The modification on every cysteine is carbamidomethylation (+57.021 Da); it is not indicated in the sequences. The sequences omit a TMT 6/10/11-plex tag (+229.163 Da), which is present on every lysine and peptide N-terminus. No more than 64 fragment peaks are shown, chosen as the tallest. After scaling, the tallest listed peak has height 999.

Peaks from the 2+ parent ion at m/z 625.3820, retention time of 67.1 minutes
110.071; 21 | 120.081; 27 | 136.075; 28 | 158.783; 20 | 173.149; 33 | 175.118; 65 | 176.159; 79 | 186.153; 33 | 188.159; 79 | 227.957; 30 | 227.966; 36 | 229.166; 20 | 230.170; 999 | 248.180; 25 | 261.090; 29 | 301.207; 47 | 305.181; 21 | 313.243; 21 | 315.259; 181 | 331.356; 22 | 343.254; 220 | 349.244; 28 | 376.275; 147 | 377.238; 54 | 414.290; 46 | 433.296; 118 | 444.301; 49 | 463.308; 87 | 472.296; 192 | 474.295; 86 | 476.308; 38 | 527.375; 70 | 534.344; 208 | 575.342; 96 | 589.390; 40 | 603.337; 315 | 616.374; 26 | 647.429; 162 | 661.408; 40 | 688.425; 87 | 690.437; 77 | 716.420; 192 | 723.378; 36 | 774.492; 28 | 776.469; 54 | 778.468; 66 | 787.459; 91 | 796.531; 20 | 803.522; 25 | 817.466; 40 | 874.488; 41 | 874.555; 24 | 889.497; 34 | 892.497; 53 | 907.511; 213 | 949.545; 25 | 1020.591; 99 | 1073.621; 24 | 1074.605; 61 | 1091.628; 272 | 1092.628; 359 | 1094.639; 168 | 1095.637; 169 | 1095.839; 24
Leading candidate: LMELASK - 50%; alternatively IMELASK - 50%
Precursor neutral mass: 1248.749 Da
Explained peaks (best match):
230.170 → intact tag
315.259 → a1
343.254 → b1
376.275 → y1
463.308 → y2
474.295 → b2
534.344 → y3
575.342 → a3
603.337 → b3
616.374 → precursor-18^2
647.429 → y4
688.425 → a4
716.420 → b4
776.469 → y5
787.459 → b5
874.488 → b6
889.497 → y6-18
907.511 → y6

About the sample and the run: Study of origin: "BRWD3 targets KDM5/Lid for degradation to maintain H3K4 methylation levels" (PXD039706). Organism(s): Drosophila melanogaster. Sample details: material: embryos; time: 18-24 h after egg laying; extract: anti-HA immunoprecipitation; mixed conditions: BRWD3-HA IP and Oregon-R control IP, 3 replicates each. The proteins underwent trypsin digestion. Spectra from Orbitrap Fusion, fragmentation method HCD.